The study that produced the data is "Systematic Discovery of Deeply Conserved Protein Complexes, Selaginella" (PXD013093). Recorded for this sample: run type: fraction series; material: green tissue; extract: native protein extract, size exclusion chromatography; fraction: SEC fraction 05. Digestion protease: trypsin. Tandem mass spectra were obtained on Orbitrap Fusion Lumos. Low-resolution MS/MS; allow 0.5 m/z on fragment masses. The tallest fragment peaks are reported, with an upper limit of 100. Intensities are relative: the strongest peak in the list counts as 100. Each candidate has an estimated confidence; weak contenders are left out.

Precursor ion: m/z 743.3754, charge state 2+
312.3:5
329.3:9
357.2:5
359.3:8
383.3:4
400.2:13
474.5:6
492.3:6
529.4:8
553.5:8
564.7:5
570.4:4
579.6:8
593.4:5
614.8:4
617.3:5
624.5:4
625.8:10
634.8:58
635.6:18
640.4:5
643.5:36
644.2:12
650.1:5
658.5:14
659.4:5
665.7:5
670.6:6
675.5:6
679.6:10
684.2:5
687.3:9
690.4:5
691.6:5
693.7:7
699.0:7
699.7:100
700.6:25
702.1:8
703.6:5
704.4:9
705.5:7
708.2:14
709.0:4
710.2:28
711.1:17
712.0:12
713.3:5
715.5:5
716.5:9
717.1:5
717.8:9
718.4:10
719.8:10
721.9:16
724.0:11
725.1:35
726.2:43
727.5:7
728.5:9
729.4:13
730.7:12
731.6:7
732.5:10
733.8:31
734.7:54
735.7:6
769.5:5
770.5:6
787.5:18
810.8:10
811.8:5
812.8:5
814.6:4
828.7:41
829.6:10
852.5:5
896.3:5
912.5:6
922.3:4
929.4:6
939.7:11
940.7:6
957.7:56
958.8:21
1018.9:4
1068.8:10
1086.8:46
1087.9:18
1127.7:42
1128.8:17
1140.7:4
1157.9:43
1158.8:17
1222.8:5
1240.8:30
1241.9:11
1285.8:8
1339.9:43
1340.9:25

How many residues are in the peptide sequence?
Residue count: 13.

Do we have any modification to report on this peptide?
Modifications to report: none.

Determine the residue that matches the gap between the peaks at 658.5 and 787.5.
Observed 129.0, residue mass 129.0, matched to glutamate (E).

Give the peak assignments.
474.5 y4 | 699.7 y6 +PK | 828.7 y7 +E | 957.7 y8 +E | 1086.8 y9 +E | 1157.9 y10 +A | 579.6 y10++ | 1285.8 y11 +Q | 643.5 y11++ | 708.2 y12++ +E | 329.3 b3 +AEQ | 529.4 b5 +AE | 658.5 b6 +E | 787.5 b7 +E | 1127.7 b10 +PKD | 1240.8 b11 +I | 1339.9 b12 +V | 939.7 y8-H2O | 1140.7 y10-NH3 | 312.3 b3-NH3 | 383.3 b4-NH3 | 640.4 b6-H2O | 769.5 b7-H2O | 770.5 b7-NH3 | 1222.8 b11-H2O | 734.7 p-H2O++ | 659.4 b6 13C | 700.6 y6 13C | 829.6 y7 13C | 958.8 y8 13C | 1087.9 y9 13C | 1128.8 b10 13C | 1158.8 y10 13C | 1241.9 b11 13C | 1340.9 b12 13C

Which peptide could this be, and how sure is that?
AEQAEEEPKDIVK (0.99)

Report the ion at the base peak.
Ion y6 is the peak at m/z 699.7: the last 6 residues (PKDIVK), charge 1+.

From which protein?
Uncharacterized protein (SELMODRAFT_437723, D8QP52), residues 32 to 44; number of other genes with the same peptide: 1.

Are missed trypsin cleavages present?
The number of missed sites is 1: after K9.